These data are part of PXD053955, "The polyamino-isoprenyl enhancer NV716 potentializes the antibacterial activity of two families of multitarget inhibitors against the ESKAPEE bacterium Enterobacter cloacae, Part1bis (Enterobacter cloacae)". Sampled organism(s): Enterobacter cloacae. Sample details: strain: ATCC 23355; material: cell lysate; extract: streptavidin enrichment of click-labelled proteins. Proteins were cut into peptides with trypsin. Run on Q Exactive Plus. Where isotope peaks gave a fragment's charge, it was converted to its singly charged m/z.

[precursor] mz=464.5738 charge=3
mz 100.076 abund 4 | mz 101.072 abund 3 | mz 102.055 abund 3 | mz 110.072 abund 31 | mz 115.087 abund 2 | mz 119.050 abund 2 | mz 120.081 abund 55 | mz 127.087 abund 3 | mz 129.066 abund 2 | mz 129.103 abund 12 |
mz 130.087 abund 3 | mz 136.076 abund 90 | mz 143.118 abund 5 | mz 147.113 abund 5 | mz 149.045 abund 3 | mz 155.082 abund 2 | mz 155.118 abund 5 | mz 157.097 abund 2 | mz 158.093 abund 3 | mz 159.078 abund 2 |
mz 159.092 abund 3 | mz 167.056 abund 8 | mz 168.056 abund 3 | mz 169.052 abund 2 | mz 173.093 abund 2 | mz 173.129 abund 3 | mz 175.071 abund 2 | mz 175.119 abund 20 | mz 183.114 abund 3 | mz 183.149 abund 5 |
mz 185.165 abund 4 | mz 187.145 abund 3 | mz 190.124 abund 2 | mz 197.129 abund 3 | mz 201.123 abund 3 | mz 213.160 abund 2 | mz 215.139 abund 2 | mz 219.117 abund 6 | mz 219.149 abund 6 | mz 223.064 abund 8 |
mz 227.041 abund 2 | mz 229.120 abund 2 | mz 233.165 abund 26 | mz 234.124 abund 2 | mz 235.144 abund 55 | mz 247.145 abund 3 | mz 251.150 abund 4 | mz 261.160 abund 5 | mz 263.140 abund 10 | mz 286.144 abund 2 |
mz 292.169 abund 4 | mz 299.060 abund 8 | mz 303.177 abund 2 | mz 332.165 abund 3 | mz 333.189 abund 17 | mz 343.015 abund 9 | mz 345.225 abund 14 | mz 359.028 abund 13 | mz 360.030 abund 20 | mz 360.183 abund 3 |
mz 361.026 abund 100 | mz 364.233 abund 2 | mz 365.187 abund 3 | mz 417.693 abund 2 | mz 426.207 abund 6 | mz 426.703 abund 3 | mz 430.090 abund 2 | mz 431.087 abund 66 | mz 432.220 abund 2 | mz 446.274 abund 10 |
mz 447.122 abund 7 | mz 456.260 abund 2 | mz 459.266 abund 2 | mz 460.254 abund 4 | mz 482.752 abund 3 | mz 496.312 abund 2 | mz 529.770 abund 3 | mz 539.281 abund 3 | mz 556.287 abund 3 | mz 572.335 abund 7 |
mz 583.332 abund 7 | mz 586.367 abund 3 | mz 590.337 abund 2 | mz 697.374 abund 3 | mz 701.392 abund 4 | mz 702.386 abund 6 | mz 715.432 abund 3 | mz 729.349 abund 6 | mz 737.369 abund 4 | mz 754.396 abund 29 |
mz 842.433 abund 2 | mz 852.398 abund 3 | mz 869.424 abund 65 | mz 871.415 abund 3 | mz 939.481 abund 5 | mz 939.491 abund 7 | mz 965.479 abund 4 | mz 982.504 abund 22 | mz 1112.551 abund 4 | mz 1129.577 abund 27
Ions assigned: 136.076 -> immonium Y, 869.424 -> y8, 120.081 -> immonium F, 235.144 -> a2, 110.072 -> immonium H, 754.396 -> y7, 1129.577 -> y10, 233.165 -> FL-CO internal, 982.504 -> y9, 175.119 -> y1, 333.189 -> y3, 263.140 -> b2, 446.274 -> y4, 583.332 -> y5, 219.149 -> VF-CO internal, 426.207 -> y8-H2O++, 261.160 -> FL internal, 965.479 -> y9-NH3, 292.169 -> y5++, 737.369 -> y7-NH3, 251.150 -> HL internal, 1112.551 -> y10-NH3, 247.145 -> VF internal, 697.374 -> y6, 852.398 -> y8-NH3, 201.123 -> LD-CO internal, 556.287 -> y10-H2O++, 426.703 -> y8-NH3++, 482.752 -> y9-H2O++, 158.093 -> y1-NH3, 229.120 -> LD internal, 159.078 -> GT internal
Shortlist:
* YVFLDGNHLGTR | 0.99
Mods: none
Chemical formula: C63H94N18O18
Precursor error: +0.2 ppm
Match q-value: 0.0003